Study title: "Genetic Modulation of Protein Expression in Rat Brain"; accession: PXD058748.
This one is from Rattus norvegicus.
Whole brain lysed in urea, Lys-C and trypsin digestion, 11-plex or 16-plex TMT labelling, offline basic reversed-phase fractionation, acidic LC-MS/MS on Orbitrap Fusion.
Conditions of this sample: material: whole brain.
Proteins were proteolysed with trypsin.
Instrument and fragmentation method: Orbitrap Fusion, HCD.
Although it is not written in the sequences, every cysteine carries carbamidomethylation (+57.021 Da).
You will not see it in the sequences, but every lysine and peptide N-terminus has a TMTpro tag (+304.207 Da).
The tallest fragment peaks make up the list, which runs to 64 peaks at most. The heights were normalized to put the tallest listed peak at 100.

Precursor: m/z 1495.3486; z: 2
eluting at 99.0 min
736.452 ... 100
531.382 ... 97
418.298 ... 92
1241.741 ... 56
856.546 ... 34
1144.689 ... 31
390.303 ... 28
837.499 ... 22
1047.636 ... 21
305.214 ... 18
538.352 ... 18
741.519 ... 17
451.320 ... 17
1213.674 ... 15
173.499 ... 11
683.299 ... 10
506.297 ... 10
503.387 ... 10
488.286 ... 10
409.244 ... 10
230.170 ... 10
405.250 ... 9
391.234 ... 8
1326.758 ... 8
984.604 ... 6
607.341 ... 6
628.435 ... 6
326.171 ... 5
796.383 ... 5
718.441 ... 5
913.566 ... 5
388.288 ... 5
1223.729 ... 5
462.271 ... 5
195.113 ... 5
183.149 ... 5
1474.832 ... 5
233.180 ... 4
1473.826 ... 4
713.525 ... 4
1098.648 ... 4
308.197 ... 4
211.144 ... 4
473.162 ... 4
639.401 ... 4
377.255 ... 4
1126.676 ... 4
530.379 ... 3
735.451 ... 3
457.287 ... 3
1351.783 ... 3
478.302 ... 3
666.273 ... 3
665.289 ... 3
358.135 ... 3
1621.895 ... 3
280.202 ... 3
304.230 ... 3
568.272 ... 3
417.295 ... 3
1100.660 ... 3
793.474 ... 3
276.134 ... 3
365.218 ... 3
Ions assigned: {"451.320": "y_1 +K", "538.352": "y_2 +S", "639.401": "y_3 +T", "736.452": "y_4 +P", "837.499": "y_5 +T", "1047.636": "y_7 +PL", "1144.689": "y_8 +P", "1241.741": "y_9 +P", "418.298": "b_1 +L", "531.382": "b_2 +L", "628.435": "b_3 +P", "741.519": "b_4 +I", "856.546": "b_5 +D", "913.566": "b_6 +G", "984.604": "b_7 +A", "1098.648": "b_8 +N", "1213.674": "b_9 +D", "1326.758": "b_10 +L", "1473.826": "b_11 +F", "718.441": "y_4-H2O", "1126.676": "y_8-H2O", "1223.729": "y_9-H2O", "1351.783": "y_10-H2O", "390.303": "a_1", "503.387": "a_2", "713.525": "a_4", "183.149": "LP-CO internal", "195.113": "PP internal", "211.144": "LP internal", "276.134": "FQ internal", "308.197": "PPL internal", "326.171": "PID internal", "358.135": "DGAN internal", "405.250": "PPPL internal", "409.244": "PPLT internal", "506.297": "PPPLT internal", "568.272": "PIDGAN internal", "607.341": "PPLTPT internal", "305.214": "whole tag", "1474.832": "b_11 isotope"}
Top hit: LLPIDGANDLFFQPPPLTPTSK
Certainty: 99%
Calculated mass: 2988.6821 Da | Bonds covered: 19 of 21 | Observed mass: 2988.683 Da | Order not shown by the fragments: F12-Q13, P16-L17